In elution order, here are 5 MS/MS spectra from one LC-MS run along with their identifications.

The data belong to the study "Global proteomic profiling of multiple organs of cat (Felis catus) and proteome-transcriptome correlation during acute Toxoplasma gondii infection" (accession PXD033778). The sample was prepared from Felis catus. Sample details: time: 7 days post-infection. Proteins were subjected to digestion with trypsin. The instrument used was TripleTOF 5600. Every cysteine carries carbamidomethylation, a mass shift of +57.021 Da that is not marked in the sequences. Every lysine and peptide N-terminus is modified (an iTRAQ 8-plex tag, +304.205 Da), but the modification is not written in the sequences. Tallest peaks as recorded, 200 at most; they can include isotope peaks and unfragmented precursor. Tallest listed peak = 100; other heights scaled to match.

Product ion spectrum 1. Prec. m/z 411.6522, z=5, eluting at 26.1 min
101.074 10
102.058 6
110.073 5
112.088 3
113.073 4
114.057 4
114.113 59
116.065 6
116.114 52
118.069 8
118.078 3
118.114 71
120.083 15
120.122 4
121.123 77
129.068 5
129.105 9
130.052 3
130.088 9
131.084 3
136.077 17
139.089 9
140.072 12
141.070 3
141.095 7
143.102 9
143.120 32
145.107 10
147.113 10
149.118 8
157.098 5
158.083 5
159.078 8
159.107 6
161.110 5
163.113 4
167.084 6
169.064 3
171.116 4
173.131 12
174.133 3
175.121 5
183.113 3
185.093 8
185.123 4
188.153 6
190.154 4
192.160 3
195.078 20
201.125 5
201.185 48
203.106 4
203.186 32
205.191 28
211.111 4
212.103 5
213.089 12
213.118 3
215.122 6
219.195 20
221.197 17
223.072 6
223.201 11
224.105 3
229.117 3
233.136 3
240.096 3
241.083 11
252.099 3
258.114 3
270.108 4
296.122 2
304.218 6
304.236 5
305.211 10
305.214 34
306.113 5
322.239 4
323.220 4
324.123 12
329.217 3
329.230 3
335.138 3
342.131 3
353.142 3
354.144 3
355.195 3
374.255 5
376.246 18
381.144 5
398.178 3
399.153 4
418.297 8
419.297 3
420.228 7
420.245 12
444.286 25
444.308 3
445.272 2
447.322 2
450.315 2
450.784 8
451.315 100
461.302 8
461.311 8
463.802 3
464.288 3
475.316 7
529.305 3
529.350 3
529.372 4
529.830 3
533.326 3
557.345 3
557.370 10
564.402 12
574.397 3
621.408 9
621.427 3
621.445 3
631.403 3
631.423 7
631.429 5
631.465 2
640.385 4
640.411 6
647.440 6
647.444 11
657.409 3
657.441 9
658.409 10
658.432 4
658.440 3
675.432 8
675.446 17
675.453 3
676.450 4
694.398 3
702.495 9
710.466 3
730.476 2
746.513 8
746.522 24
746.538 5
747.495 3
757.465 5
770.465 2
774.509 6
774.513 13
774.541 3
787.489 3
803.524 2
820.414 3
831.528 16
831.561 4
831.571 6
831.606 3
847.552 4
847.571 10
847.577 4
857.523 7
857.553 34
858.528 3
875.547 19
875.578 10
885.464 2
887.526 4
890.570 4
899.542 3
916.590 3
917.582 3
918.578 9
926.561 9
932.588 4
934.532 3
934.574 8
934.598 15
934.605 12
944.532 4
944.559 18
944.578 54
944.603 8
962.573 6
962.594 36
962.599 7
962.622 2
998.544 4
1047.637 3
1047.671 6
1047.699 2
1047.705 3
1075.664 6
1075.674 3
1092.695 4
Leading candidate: RLTVTSLQETGLK
Probability: 99%
Formula: C76[13C]14H160N24[15N]2O27; Order taken from the database: Q8-T10
Fragment ions:
- 112.088: immonium R-NH3
- 114.113: reporter
- 116.114: reporter
- 118.114: reporter
- 120.122: reporter
- 305.211: intact tag
- 329.217: b3-H2O 2+
- 451.315: y1
- 461.311: b1
- 529.830: b7-NH3 2+
- 557.370: b2-NH3
- 564.402: y2
- 574.397: b2
- 621.427: y3
- 647.444: a3
- 657.441: b3-H2O
- 658.409: b3-NH3
- 658.440: b3-H2O isotope
- 675.446: b3
- 676.450: b3 isotope
- 746.513: a4
- 774.513: b4
- 857.553: b5-H2O
- 875.547: b5
- 934.598: a6
- 944.578: b6-H2O
- 962.594: b6
- 1075.664: b7

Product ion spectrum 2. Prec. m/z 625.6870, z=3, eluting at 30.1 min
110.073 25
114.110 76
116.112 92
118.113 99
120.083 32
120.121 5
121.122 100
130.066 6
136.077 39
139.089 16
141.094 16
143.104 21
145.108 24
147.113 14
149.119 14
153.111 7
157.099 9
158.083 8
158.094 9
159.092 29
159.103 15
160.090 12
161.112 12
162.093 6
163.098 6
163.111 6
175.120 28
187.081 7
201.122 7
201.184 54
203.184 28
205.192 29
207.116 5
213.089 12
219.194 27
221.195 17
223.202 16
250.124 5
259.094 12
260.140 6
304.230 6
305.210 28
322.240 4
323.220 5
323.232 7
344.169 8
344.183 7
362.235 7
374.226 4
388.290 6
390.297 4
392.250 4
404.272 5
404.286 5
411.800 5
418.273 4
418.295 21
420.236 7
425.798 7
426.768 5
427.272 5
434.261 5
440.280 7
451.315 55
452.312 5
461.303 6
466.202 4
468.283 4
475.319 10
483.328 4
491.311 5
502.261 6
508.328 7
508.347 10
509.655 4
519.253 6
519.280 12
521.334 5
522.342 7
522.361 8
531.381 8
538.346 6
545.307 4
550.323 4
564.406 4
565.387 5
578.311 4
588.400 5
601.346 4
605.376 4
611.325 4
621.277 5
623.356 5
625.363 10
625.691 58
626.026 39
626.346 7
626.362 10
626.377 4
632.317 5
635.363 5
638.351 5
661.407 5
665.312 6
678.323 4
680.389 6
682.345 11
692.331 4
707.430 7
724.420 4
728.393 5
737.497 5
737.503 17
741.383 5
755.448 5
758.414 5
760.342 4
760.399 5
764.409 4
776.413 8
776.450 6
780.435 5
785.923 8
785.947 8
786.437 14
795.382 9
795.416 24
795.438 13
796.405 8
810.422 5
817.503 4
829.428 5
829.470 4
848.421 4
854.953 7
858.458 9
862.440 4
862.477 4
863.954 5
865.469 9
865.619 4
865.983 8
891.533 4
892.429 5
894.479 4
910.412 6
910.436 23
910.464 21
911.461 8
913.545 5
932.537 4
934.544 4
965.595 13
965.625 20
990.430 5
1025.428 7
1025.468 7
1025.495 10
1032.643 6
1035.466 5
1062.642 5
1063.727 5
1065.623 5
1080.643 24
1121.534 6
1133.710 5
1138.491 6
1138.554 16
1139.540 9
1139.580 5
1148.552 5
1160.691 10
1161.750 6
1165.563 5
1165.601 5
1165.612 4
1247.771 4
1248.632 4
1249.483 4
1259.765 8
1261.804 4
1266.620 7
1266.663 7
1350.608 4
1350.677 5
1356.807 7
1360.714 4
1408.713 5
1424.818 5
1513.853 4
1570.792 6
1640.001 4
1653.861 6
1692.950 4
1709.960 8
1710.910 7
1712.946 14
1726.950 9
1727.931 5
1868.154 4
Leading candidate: KLDDLYGTWR
Probability: 99%
Formula: C72[13C]14H135N21[15N]2O23; Order taken from the database: L5-Y6, G7-W9
Fragment ions:
- 114.110: reporter
- 116.112: reporter
- 118.113: reporter
- 120.121: reporter
- 121.122: reporter
- 136.077: immonium Y
- 158.094: y1-NH3
- 159.092: immonium W
- 175.120: y1
- 260.140: y4 2+
- 305.210: intact tag
- 344.169: y2-NH3
- 425.798: b2 2+
- 625.691: p 3+
- 626.026: p 3+ isotope
- 626.362: p 3+ 2nd isotope
- 665.312: y5-NH3
- 737.503: b1
- 795.416: y6
- 892.429: y7-H2O
- 910.436: y7
- 965.625: b3
- 1025.468: y8
- 1062.642: b4-H2O
- 1080.643: b4
- 1121.534: y9-NH3
- 1138.554: y9
- 1356.807: b6

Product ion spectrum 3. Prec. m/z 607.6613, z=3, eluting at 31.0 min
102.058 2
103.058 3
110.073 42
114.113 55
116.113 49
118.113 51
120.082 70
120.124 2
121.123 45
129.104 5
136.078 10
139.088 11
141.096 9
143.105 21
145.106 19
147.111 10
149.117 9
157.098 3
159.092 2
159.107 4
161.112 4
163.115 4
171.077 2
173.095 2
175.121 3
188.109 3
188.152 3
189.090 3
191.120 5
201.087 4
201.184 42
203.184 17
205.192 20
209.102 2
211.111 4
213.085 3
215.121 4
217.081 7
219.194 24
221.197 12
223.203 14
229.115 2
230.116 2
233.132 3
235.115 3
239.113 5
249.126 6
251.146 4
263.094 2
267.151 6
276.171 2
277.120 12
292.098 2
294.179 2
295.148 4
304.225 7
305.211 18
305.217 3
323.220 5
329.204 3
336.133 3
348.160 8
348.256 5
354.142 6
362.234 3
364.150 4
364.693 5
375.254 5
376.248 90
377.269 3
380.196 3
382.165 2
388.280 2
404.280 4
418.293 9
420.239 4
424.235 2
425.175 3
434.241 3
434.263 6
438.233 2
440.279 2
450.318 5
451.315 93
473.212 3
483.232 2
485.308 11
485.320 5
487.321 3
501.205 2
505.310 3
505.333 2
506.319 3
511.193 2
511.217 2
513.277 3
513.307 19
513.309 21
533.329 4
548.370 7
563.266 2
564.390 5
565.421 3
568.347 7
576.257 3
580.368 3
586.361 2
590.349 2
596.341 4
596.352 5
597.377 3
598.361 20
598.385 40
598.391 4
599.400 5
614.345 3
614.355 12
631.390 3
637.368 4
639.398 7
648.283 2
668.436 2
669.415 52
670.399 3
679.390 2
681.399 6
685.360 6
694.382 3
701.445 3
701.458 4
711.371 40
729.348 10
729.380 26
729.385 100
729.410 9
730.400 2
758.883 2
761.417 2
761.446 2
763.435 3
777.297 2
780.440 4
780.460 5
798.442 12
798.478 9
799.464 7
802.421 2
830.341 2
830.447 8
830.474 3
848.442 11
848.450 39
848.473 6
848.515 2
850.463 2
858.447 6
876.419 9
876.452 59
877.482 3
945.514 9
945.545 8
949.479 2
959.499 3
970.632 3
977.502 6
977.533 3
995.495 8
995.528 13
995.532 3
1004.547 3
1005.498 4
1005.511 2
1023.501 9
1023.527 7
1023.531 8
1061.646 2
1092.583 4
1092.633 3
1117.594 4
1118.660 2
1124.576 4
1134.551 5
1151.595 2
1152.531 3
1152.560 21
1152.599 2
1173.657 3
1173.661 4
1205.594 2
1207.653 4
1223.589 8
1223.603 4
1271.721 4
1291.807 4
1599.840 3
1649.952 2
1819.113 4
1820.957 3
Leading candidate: AHTDFFEAFK
Probability: 99%
Formula: C72[13C]14H125N19[15N]2O22; Order taken from the database: none
Fragment ions:
- 110.073: immonium H
- 114.113: reporter
- 116.113: reporter
- 118.113: reporter
- 201.087: internal EA
- 217.081: internal TD
- 239.113: internal HT
- 249.126: internal FE-CO
- 277.120: internal FE
- 305.211: intact tag
- 336.133: internal HTD-H2O
- 348.256: a1
- 354.142: internal HTD
- 364.150: internal TDF
- 376.248: b1
- 451.315: y1
- 485.308: a2
- 511.217: internal TDFF
- 513.309: b2
- 586.361: a3
- 596.341: b3-H2O
- 598.385: y2
- 614.355: b3
- 669.415: y3
- 711.371: b4-H2O
- 729.385: b4
- 780.460: y4-H2O
- 798.478: y4
- 858.447: b5-H2O
- 876.452: b5
- 945.545: y5
- 995.528: a6
- 1005.498: b6-H2O
- 1023.527: b6
- 1092.583: y6
- 1124.576: a7
- 1134.551: b7-H2O
- 1152.560: b7
- 1205.594: b8-H2O
- 1207.653: y7
- 1223.603: b8

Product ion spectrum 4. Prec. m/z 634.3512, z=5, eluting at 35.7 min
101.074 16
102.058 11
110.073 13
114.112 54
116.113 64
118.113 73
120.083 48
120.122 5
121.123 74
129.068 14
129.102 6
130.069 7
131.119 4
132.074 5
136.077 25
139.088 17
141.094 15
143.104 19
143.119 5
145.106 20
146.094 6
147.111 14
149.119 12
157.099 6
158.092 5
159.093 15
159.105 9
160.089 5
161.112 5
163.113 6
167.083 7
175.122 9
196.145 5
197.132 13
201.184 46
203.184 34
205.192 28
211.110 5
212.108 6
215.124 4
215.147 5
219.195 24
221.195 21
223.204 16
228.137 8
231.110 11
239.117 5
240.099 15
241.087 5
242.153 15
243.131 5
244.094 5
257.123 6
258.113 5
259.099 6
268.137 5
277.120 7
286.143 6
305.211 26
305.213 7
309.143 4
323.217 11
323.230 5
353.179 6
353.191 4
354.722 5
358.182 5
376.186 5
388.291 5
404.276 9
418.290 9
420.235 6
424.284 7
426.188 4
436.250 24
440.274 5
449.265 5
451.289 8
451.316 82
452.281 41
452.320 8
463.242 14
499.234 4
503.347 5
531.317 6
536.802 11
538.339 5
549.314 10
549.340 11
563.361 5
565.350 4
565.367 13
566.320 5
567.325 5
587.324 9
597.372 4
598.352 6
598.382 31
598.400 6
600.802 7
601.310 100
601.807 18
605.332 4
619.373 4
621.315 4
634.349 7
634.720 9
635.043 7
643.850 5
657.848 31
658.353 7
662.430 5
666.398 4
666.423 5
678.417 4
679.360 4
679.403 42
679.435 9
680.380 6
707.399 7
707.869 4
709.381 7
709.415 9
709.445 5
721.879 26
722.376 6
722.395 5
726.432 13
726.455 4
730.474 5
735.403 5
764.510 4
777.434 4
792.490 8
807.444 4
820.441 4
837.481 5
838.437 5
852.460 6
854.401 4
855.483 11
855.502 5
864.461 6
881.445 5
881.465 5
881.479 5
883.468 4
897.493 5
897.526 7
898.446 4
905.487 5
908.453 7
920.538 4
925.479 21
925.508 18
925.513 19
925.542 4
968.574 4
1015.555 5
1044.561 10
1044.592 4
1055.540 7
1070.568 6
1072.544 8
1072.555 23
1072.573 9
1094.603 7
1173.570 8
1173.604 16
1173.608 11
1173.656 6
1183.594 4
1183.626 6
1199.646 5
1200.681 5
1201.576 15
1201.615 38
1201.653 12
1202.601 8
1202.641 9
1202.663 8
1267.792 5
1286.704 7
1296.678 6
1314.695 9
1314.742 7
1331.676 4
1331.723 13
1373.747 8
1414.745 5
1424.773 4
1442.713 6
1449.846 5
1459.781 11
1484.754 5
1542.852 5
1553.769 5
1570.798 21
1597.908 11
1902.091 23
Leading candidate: FINLQPSTLTDKWYGESQK
Probability: 90%
Formula: C124[13C]21H227N34[15N]3O41; Order taken from the database: P6-L9, T10-K12, W13-Y14, G15-E16, S17-Q18
Fragment ions:
- 114.112: reporter
- 116.113: reporter
- 118.113: reporter
- 120.122: reporter
- 136.077: immonium Y
- 159.093: immonium W
- 305.211: intact tag
- 424.284: a1
- 451.316: y1
- 452.281: b1
- 452.320: y1 isotope
- 565.367: b2
- 601.310: y7 2+
- 601.807: y7 2+ isotope
- 666.398: y3
- 679.403: b3
- 777.434: y4-H2O
- 792.490: b4
- 852.460: y5
- 920.538: b5
- 925.508: y10 2+
- 1183.594: y7-H2O
- 1201.615: y7

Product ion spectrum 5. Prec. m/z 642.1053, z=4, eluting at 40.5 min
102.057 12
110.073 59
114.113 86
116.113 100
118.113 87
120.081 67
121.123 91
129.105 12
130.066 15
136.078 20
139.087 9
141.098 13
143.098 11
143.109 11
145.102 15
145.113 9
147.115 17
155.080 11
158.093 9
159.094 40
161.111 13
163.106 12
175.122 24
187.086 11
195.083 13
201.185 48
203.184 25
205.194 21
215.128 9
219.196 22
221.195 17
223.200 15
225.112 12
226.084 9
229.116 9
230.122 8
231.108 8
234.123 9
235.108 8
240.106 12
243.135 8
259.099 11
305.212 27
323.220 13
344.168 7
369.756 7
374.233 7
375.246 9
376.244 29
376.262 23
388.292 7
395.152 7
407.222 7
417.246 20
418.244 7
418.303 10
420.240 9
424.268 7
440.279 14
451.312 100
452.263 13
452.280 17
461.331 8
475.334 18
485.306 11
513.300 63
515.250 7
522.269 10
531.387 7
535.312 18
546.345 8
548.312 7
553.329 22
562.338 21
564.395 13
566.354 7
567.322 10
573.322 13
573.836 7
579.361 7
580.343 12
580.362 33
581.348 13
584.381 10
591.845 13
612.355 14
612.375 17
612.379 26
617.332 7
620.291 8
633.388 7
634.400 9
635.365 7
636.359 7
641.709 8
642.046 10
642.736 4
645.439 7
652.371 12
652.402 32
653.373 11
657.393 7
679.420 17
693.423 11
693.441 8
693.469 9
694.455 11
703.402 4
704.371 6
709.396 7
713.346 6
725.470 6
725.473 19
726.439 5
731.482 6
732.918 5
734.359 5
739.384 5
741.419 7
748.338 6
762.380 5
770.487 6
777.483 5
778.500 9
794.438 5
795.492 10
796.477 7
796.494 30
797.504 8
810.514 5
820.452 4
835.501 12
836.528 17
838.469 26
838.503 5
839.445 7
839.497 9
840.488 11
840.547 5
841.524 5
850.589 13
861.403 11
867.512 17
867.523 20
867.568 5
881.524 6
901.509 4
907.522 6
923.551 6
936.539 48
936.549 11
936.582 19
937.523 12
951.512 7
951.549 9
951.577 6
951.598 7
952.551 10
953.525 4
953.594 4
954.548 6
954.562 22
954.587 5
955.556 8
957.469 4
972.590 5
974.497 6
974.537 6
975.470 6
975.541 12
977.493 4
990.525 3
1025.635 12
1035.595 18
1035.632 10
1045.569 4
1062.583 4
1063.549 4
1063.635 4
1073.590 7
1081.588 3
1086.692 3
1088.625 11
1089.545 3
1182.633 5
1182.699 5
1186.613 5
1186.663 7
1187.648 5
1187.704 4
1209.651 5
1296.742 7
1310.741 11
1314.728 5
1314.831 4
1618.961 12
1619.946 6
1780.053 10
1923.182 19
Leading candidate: AHVLAASVEQATENFLEK
Probability: 99%
Formula: C100[13C]14H185N29[15N]2O35; Order taken from the database: V8-E9, A11-E13, N14-F15
Fragment ions:
- 110.073: immonium H
- 114.113: reporter
- 116.113: reporter
- 118.113: reporter
- 305.212: intact tag
- 376.244: b1
- 451.312: y1
- 485.306: a2
- 513.300: b2
- 562.338: y2-H2O
- 580.362: y2
- 584.381: a3
- 591.845: b9 2+
- 612.379: b3
- 693.441: y3
- 725.473: b4
- 732.918: b12-H2O 2+
- 778.500: b5-H2O
- 796.494: b5
- 797.504: b5 isotope
- 867.523: b6
- 936.539: y5-H2O
- 936.549: b7-H2O
- 937.523: y5-NH3
- 954.548: y5
- 954.562: b7
- 1035.632: b8-H2O
- 1310.741: b10